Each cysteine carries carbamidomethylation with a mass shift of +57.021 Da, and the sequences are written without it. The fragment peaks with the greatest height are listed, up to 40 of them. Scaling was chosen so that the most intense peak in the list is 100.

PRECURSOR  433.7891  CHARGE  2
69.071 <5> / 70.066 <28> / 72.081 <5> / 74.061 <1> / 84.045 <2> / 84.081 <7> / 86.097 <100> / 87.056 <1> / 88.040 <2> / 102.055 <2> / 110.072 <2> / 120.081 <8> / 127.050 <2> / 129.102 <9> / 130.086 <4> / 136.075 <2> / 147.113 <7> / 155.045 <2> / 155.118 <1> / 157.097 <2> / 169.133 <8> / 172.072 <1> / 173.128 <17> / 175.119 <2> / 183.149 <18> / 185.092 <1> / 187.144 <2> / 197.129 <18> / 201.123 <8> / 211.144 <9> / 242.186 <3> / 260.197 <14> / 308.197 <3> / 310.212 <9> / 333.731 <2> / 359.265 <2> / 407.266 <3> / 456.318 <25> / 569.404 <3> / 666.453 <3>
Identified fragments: 147.113 is y1+ +K; 260.197 is y2+ +I; 359.265 is y3+ +V; 456.318 is y4+ +P; 569.404 is y5+ +L; 666.453 is y6+ +P; 333.731 is y6++; 201.123 is b2+ +IS; 129.102 is y1-H2O+; 130.086 is y1-NH3+; 242.186 is y2-H2O+; 173.128 is a2+; 157.097 is internal SP-CO; 169.133 is internal PV-CO; 183.149 is internal PL-CO; 185.092 is internal SP; 197.129 is internal PV; 211.144 is internal PL; 308.197 is internal PLP; 310.212 is internal LPV; 407.266 is internal PLPV; 70.066 is Imm-P; 72.081 is Imm-V; 84.081 is Imm-K-NH3; 86.097 is Imm-L/I
Call: ISPLPVIK [0.50]; or ISPLPVLK [0.50]
The sequence fits with Ile and with Leu.

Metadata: Proteolysis was carried out with trypsin. Frag. method: HCD.